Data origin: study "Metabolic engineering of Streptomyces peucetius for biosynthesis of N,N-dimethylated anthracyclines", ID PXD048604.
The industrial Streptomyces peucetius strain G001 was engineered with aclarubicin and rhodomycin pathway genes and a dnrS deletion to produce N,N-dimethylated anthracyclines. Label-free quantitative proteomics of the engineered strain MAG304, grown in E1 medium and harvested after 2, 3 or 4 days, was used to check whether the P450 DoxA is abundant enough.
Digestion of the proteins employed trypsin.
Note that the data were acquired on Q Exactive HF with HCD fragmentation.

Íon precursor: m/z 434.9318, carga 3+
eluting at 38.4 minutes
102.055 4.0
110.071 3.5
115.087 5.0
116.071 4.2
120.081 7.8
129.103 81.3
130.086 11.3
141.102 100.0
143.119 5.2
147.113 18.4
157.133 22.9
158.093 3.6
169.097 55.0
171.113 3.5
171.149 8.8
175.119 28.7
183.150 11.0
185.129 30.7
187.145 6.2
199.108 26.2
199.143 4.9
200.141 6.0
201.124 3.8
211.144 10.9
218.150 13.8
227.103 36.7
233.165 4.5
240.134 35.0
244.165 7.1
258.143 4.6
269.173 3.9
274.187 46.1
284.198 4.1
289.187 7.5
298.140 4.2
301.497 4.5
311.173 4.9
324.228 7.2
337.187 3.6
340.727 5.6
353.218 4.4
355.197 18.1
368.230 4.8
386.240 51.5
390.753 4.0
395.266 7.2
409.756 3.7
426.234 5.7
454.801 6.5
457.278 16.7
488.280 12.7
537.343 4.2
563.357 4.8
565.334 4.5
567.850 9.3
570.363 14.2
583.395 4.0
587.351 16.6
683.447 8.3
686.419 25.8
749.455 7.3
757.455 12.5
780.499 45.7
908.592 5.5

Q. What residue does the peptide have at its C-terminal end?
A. Lysine [K].

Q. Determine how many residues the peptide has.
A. 13 amino acid residues.

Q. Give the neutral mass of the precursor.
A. By the relation M = (m/z − 1.00728) × 3, M is 1301.774 Da.

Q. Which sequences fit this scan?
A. PAPEKPLLAPAAK
Assignment confidence: 99%
Other possibilities: none

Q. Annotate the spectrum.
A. imm. E (102.055) | y1-18 (129.103) | y1-17 (130.086) | a2 (141.102) | y1 (147.113) | b2 (169.097) | y2-18 (200.141) | y2-17 (201.124) | y2 (218.150) | APA internal (240.134) | y3 (289.187) | APE internal (298.140) | APAA internal (311.173) | PLL internal (324.228) | PEK-18 internal (337.187) | LAPA internal (353.218) | PEK internal (355.197) | y4-18 (368.230) | y4 (386.240) | y8^2+ (390.753) | PLLA internal (395.266) | APEK internal (426.234) | y9^2+ (454.801) | y5 (457.278) | PLLAPA internal (563.357) | PEKPL internal (565.334) | y11^2+ (567.850) | y6 (570.363) | y7 (683.447) | y8 (780.499) | y9 (908.592)

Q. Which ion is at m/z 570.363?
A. m/z: 570.363 | Ion: y6 | Description: the last 6 residues (LAPAAK), charge 1+

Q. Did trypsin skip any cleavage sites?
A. The peptide contains none.